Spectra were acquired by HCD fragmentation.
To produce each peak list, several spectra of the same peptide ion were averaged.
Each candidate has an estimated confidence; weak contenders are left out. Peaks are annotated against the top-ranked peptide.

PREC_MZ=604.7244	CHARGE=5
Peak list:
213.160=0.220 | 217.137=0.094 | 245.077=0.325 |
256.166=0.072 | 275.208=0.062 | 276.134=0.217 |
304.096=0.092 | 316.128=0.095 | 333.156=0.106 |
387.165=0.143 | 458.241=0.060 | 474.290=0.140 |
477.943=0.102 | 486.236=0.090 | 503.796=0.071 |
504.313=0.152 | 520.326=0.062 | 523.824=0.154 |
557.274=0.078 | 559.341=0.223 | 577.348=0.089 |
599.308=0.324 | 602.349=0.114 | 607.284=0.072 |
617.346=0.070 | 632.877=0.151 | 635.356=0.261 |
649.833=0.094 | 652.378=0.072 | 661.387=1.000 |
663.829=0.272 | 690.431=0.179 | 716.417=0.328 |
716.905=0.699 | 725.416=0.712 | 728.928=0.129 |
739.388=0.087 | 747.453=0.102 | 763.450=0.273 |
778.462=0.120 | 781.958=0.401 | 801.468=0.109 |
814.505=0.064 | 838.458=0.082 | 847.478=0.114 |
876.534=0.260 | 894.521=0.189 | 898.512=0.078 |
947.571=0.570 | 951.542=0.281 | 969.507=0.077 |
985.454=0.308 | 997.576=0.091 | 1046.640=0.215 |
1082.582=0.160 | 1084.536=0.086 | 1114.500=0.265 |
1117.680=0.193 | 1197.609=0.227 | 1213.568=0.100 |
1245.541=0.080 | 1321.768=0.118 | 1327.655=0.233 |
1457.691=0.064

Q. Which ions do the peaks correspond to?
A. {"213.160": "b2", "245.077": "internal DE", "275.208": "y2", "276.134": "internal GFA", "304.096": "internal GMD", "333.156": "internal QGF", "474.290": "y9++", "504.313": "y5", "520.326": "b5", "523.824": "y10++", "559.341": "y11++", "577.348": "b6", "599.308": "b12++", "617.346": "y6-H2O", "632.877": "y12++", "635.356": "y6", "652.378": "y13-H2O++", "661.387": "y13++", "663.829": "b13++", "690.431": "b7", "716.417": "y14-H2O++", "716.905": "y14-NH3++", "725.416": "y14++", "747.453": "b8", "763.450": "y7", "781.958": "y15++", "847.478": "y16++", "876.534": "y8", "894.521": "b9", "947.571": "y9", "951.542": "b10", "969.507": "y18++", "1046.640": "y10", "1082.582": "b11", "1117.680": "y11", "1197.609": "b12", "1321.768": "y13", "1457.691": "b14"}

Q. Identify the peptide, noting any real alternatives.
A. IVGIHGIGFGMDEMLQGFAVALKMGATKK
Match confidence: confident

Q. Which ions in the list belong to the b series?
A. b2, b5, b6, b7, b8, b9, b10, b11, b12, b13 and b14.

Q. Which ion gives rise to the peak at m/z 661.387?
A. Peak m/z 661.387 -> y13++: the last 13 residues (GFAVALKMGATKK), charge 2+.

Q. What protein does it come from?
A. Glutathione reductase (gor, P06715), residues 402 to 430.